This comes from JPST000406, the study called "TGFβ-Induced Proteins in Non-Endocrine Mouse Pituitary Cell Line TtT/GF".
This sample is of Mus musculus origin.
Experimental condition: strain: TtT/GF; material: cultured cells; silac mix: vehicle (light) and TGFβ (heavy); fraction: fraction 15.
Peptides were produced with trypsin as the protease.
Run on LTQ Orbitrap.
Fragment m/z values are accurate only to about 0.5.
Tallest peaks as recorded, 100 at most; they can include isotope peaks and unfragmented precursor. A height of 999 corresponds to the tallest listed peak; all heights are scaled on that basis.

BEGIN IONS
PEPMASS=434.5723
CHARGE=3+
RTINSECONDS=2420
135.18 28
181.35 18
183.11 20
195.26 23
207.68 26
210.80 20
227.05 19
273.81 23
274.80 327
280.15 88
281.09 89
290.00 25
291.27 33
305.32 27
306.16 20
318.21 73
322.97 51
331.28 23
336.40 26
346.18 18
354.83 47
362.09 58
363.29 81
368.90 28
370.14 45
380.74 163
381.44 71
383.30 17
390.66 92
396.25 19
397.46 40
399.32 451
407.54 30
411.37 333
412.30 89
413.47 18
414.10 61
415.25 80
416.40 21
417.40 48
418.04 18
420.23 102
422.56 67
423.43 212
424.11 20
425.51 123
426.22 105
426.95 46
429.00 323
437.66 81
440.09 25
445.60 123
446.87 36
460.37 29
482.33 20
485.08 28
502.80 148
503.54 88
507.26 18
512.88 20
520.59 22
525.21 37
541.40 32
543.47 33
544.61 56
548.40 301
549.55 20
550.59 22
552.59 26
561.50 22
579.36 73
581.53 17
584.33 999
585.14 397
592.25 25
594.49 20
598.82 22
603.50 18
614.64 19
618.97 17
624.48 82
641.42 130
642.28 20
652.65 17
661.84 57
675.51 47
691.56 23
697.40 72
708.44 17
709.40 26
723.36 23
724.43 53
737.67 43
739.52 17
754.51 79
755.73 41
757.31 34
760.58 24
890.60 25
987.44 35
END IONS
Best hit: K[Label:13C(6)]YDEVLHMVR[Label:13C(6)] (prob. 99%)
Mods: a heavy SILAC label on K1 and a heavy SILAC label on R10
Chemical formula: C45[13C]12H92N16O16S
Monoisotopic mass: 1300.7000 Da
Mass error: -3.8 ppm
Intensity explained: 43%
Cleavages seen: 8 of 9
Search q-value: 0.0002
From protein: Coatomer subunit alpha (Copa, Q8CIE6)
Fragment ions: 584.33 = y9^2; 411.37 = y3; 274.80 = y4^2; 429.00 = precursor-H2O^3; 548.40 = y4; 380.74 = y6^2; 502.80 = y8^2 or b8-H2O^2; 641.42 = b5; 445.60 = y7^2; 412.30 = y3 13C; 280.15 = y2; 754.51 = b6; 760.58 = y6; 331.28 = y5^2; 561.50 = b9^2; 642.28 = b5 13C; 549.55 = y4 13C